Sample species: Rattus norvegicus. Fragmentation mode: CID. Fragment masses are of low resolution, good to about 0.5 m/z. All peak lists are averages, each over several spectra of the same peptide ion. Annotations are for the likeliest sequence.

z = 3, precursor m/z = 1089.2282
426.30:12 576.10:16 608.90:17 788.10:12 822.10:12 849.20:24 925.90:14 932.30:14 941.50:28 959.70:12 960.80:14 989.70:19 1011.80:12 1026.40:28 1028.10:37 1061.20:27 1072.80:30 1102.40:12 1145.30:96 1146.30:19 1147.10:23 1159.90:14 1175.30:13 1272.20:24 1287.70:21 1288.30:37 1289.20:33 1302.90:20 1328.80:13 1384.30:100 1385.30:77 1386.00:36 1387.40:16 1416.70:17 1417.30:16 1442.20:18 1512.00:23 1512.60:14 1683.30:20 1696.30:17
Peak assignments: 1384.30 = y14, 1145.30 = y11, 1385.30 = y14 M+1, 1288.30 = b12, 1386.00 = y27^2, 1289.20 = b12 M+1, 941.50 = b18^2, 1061.20 = b10, 1272.20 = y25^2, 1512.00 = b30^2, 1302.90 = b26^2, 989.70 = b19^2 or y20^2, 1442.20 = y28^2, 608.90 = b6 or y12^2, 1416.70 = b13, 932.30 = b18-18^2, 1328.80 = y26^2, 1175.30 = b11
Match: ADPVLLNNHSNLKPAPTVPAAPSSPDTTSEPK
How sure: 90%
Matched intensity: 61%
From protein: Cell cycle exit and neuronal differentiation protein 1 (Cend1, Q5FVI4)
Residues whose order the peaks leave open: A1-V4, N8-S10, P14-V18, P19-A21, P22-D26, T27-E30, P31-K32